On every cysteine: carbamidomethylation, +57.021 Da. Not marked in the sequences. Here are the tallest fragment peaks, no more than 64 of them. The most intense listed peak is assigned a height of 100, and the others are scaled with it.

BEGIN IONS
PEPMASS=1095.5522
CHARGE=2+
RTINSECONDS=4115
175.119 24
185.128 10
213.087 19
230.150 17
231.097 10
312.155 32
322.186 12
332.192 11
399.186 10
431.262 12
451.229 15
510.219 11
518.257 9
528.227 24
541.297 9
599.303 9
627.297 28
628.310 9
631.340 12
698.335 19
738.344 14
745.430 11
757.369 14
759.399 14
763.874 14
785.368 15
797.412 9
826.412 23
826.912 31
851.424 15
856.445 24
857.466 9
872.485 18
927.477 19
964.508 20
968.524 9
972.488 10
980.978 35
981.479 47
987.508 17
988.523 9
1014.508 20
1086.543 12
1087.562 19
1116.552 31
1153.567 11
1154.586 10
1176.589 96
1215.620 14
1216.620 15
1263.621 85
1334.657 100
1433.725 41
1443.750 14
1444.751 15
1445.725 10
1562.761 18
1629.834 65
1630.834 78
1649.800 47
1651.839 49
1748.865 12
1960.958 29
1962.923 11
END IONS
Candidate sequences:
1. TKPDVSEVASPDILTADEFR [near certain, 99%]
Elemental formula: C95H152N24O35
Monoisotopic mass: 2189.0852 Da
Error: +2.1 ppm
Matched intensity: 57%
Stretches of unproven order: T1-K2, P3-D4, P11-D12, T15-D17
Identified fragments: {"1334.657": "y12", "1176.589": "y10", "1263.621": "y11", "981.479": "y18²⁺ iso1", "1649.800": "y15", "1433.725": "y13", "980.978": "y18²⁺", "312.155": "PDV internal", "1960.958": "y18", "627.297": "PDVSEV internal", "175.119": "y1", "856.445": "b8", "528.227": "PDVSE internal", "964.508": "y8", "1014.508": "b10", "927.477": "b9", "213.087": "PD internal", "1562.761": "y14", "230.150": "b2", "851.424": "y7", "451.229": "y3", "757.369": "b7", "738.344": "y6", "1748.865": "y16", "1086.543": "prec-H2O²⁺", "322.186": "y2", "399.186": "PDVS internal", "541.297": "b5"}

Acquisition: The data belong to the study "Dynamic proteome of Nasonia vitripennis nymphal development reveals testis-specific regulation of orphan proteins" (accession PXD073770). Taxon: Nasonia vitripennis. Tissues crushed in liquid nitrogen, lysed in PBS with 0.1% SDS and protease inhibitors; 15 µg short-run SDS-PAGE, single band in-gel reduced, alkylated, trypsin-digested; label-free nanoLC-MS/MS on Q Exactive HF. Proteins were cut into peptides with trypsin. Acquired on Q Exactive HF.